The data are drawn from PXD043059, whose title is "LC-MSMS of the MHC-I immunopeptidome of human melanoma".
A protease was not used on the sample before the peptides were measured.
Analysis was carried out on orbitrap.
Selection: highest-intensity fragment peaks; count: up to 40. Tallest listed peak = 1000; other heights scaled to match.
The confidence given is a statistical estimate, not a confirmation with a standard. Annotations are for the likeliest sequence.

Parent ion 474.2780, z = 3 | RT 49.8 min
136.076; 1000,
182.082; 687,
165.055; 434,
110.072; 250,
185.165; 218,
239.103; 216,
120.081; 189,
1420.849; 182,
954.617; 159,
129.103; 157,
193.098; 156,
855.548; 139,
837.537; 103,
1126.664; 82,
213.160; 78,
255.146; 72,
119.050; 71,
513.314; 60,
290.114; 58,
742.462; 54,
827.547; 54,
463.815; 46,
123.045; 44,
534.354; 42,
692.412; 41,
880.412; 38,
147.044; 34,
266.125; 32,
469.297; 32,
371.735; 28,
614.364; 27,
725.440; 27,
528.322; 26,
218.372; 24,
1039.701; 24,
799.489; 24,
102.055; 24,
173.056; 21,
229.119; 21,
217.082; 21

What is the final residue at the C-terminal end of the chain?
Y, tyrosine.

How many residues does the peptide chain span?
Residues: 12.

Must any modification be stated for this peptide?
Negative.

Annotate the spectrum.
mz,ion
182.082,y(1)
239.103,y(2)
513.314,b(4)
614.364,b(5)
742.462,b(6)
371.735,b(6)(2+)
855.548,b(7)
954.617,b(8)
534.354,b(9)(2+)
725.440,b(6)-NH3
837.537,b(7)-H2O
469.297,b(8)-NH3(2+)
827.547,a(7)
173.056,internal DG
185.165,internal IV-CO
213.160,internal IV
217.082,internal DT
229.119,internal ID
136.076,Y immonium

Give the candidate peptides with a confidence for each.
* KLRDTKIVIDGY [99%]

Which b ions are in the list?
b4, b5, b6, b7, b8 and b9.

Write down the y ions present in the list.
y1 and y2.